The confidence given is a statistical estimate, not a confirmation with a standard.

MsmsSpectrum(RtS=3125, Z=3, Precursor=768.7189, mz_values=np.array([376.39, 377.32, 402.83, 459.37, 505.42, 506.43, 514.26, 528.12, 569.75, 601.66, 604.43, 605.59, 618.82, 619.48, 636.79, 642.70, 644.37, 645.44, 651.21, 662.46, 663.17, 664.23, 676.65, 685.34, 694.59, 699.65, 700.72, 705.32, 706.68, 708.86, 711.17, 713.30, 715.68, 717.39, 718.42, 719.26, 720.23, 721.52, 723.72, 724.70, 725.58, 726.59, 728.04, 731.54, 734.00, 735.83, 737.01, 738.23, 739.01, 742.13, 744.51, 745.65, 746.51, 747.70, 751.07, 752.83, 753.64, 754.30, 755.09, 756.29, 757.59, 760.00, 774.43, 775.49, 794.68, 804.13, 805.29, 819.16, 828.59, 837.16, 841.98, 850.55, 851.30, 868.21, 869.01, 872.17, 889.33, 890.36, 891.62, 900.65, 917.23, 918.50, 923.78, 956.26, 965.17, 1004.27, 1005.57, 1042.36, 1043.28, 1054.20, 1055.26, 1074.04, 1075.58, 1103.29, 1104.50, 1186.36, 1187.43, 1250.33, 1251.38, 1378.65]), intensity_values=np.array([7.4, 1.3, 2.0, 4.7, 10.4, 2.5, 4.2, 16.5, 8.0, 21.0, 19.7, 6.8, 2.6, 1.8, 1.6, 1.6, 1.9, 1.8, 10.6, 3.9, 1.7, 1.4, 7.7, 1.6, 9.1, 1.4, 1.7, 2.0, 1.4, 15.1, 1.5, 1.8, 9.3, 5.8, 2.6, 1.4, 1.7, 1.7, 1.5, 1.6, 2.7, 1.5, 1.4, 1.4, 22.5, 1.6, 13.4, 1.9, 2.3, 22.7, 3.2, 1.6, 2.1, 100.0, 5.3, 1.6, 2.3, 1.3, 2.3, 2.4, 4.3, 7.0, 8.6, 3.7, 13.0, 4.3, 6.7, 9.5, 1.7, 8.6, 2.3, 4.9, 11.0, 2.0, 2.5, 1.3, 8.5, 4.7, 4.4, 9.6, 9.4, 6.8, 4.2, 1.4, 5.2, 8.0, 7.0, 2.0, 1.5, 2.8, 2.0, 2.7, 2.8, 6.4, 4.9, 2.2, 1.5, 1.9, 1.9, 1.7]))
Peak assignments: 376.39 y1, 377.32 y1 isotope, 505.42 y2, 506.43 y2 isotope, 528.12 b7 2+, 601.66 b8 2+, 604.43 y3, 605.59 y3 isotope, 651.21 b9 2+, 694.59 y10 2+, 717.39 y4, 718.42 y4 isotope, 751.07 y11 2+, 774.43 y5, 775.49 y5 isotope, 794.68 b12 2+, 851.30 b13 2+, 889.33 y6, 890.36 y6 isotope, 900.65 b14 2+, 917.23 b6, 965.17 b15 2+
Best match: (+229.16)-NDANC(+57.02)IHM(+15.99)VDN(+0.98)GIVEK(+229.16)
Certainty: 0.85
Mods: a TMT 6/10/11-plex tag on the N-terminus, carbamidomethylation on C5, oxidation on M8, deamidation on N11 and a TMT 6/10/11-plex tag on K16 | Formula: C90[13C]8H160N24[15N]2O33S2 | Calculated monoisotopic mass: 2303.1292 Da | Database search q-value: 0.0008 | Organism: Homo sapiens

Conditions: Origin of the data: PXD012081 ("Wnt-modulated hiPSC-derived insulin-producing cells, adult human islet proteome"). Source organism: Homo sapiens. Experimental condition: run type: fraction series; material: hiPSC-derived pancreatic endocrine cells and adult pancreatic islets (mixed in TMT pool); extract: basic pH reversed-phase peptide fraction. Protein digestion was performed with trypsin. Instrument used: Orbitrap Fusion. Fragmentation used: CID. MS2 resolution: low (0.5 m/z tolerance).